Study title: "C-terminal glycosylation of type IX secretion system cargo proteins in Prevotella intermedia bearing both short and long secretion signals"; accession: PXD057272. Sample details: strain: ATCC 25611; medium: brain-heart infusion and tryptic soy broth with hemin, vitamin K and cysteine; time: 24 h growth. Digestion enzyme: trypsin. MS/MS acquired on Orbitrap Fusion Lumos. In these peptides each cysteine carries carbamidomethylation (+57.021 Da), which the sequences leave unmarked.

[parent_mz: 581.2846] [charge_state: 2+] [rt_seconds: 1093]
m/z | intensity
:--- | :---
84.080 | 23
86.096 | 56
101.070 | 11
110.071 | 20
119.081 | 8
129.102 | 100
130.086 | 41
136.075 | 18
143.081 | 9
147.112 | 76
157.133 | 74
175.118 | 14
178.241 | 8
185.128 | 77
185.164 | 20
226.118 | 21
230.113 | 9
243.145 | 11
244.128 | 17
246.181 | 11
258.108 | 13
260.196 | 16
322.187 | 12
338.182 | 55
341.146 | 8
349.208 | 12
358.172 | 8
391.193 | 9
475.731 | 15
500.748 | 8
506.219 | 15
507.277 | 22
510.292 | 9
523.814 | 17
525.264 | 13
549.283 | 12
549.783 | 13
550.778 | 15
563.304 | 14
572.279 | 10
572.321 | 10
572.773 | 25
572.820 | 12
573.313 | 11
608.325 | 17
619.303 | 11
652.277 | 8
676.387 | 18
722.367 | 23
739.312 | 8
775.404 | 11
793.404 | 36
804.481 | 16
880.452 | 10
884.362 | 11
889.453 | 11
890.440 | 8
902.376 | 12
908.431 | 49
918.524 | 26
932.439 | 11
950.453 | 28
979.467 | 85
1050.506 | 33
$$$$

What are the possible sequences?
GSQNHQSYLK
Certainty: 99%
Other contenders: none found

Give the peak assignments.
* 84.080 = immonium K-NH3
* 86.096 = immonium L/I
* 101.070 = immonium Q
* 110.071 = immonium H
* 129.102 = y1-H2O
* 130.086 = y1-NH3
* 136.075 = immonium Y
* 147.112 = y1
* 260.196 = y2
* 500.748 = y8-NH3^2
* 510.292 = y4
* 572.279 = precursor-H2O^2
* 572.773 = precursor-NH3^2
* 652.277 = b6
* 739.312 = b7
* 775.404 = y6
* 884.362 = b8-H2O
* 889.453 = y7
* 902.376 = b8